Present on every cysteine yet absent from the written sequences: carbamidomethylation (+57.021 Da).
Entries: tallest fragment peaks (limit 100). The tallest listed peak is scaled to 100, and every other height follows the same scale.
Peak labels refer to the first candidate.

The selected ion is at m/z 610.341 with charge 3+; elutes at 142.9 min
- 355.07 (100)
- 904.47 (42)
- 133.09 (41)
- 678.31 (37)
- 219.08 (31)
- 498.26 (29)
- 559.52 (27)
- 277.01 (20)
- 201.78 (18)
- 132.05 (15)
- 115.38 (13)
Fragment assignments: {"678.31": "b(6)", "904.47": "b(8) +IL"}
Best match: ISSFQDILPLLEQVVQ, probability 60%

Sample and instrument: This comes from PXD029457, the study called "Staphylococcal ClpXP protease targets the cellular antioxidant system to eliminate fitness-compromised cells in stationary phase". Taxon: Staphylococcus aureus. Protease for the digest: trypsin. The spectra were recorded on Orbitrap Fusion Lumos.